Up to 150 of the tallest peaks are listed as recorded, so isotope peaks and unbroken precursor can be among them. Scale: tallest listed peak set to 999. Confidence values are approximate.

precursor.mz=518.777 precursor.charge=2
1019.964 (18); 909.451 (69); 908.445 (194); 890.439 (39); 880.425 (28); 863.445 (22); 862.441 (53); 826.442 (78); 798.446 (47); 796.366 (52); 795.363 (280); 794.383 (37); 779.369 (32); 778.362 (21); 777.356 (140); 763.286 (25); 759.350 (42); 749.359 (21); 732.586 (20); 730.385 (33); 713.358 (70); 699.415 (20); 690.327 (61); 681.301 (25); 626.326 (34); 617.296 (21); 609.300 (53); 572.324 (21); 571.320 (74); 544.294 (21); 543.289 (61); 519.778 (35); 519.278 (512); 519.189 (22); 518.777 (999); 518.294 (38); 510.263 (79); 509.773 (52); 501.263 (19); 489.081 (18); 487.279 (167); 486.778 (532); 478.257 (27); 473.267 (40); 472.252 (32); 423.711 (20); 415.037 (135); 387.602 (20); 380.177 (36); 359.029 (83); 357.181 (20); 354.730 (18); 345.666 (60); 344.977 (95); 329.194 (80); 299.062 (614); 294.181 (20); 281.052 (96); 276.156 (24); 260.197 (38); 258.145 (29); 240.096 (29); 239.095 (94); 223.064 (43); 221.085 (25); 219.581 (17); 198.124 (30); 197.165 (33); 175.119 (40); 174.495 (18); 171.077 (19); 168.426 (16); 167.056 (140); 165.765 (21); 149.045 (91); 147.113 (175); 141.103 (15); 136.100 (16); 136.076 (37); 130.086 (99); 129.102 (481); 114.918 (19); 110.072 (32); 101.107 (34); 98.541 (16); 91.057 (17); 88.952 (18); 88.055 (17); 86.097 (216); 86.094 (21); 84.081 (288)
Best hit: KLASN(deam)NNFK
Confidence in the match: tentative, 55%
Next best: KLASNN(deam)NFK (tentative, 40%); KLASNNN(deam)FK (doubtful, 5%)
These differ only in where the modification sits.
Measured neutral mass: 1035.539 Da
Matched peaks (first sequence):
* 147.113 = y(1)
* 294.181 = y(2)
* 795.363 = y(7)
* 908.445 = y(8)
* 258.145 = b(5)++
* 890.439 = b(8)
* 129.102 = y(1)-H2O
* 130.086 = y(1)-NH3
* 777.356 = y(7)-H2O
* 101.107 = a(1)
* 862.441 = a(8)
* 509.773 = precursor-H2O++
* 510.263 = precursor-NH3++
* 518.777 = precursor++
* 84.081 = Imm-K-NH3
* 86.097 = Imm-L/I
* 519.278 = precursor++ 13C
* 519.778 = precursor++ 13C2
* 778.362 = y(7)-H2O 13C
* 796.366 = y(7) 13C
* 863.445 = a(8) 13C
* 909.451 = y(8) 13C

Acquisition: The sample was obtained from Borreliella burgdorferi. Sample conditions: run type: fraction series; strain: B31-5A4; extract: total proteome, high pH reversed-phase fractionation; fraction: fraction 1.